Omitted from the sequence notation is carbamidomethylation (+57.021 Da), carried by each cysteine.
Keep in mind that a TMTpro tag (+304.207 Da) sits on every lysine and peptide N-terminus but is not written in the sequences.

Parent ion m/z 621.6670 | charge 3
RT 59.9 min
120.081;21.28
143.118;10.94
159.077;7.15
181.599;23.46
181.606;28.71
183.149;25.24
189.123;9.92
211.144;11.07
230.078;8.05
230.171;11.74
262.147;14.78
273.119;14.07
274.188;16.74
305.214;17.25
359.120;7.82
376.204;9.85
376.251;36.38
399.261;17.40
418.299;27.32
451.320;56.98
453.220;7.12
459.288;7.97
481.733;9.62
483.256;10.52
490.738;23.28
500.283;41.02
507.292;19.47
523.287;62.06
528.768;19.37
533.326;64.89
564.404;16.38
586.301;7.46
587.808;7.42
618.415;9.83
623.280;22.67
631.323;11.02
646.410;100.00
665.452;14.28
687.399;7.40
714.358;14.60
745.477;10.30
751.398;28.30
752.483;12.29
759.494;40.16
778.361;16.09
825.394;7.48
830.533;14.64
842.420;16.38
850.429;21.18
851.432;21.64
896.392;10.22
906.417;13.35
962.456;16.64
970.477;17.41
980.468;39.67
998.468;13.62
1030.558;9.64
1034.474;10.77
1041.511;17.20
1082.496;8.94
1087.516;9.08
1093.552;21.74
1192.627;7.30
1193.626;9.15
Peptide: AM(+15.99)VEN(+0.98)GGLVTGNPLGI
ID confidence: probable, 95%
Mods: oxidation on M2 and deamidation on N5
Elemental formula: C74[13C]7H136N18[15N]2O27S
Calculated mass: 1861.9780 Da
Matched intensity: 26%
Source protein: Very long-chain specific acyl-CoA dehydrogenase, mitochondrial (Acadvl, P50544)
Protein positions: 641-656
Species: Mus musculus
What each peak is:
189.123 → y2
230.078 → int. N(+0.98)GG
273.119 → int. TGN
305.214 → cleaved tag
359.120 → int. EN(+0.98)GG
376.251 → b1
399.261 → y4
459.288 → b2-CH4SO
523.287 → b2
687.399 → b4-CH4SO
751.398 → b4
906.417 → b6-NH3
962.456 → b7-H2O
980.468 → b7
1093.552 → b8
1192.627 → b9
1193.626 → b9+i

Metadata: Organism of origin: Mus musculus. Recorded for this sample: multiplex: pooled TMTpro-16plex channels of mixed experimental conditions. Cleaved with trypsin. The instrument was Orbitrap Eclipse, and the fragmentation method was HCD.